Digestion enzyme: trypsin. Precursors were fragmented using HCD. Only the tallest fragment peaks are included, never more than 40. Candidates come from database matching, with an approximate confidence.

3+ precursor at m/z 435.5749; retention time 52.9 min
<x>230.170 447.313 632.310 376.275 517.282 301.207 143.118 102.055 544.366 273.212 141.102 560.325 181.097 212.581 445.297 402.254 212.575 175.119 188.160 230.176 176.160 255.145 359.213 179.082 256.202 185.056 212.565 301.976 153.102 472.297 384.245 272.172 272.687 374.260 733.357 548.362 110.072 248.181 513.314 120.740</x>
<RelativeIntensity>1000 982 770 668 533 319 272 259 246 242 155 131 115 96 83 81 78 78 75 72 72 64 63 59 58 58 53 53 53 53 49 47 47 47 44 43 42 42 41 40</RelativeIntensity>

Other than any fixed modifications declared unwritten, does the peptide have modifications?
Yes. Mods: a TMT 6/10/11-plex tag on the N-terminus and a TMT 6/10/11-plex tag on K8.

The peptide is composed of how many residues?
Number of residues: 8.

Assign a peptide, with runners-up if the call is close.
(tmt)-ATDDEPAK(tmt) - very high

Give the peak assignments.
102.055,imm(E)
230.170,cleaved tag
272.687,y3++
273.212,a1
301.207,b1
374.260,a2
376.275,y1
384.245,b2-H2O
402.254,b2
447.313,y2
517.282,b3
544.366,y3
632.310,b4

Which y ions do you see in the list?
y1, y2 and y3.

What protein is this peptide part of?
Large ribosomal subunit protein uL22 (RpL17, Q9W3W8), residues 160 to 167.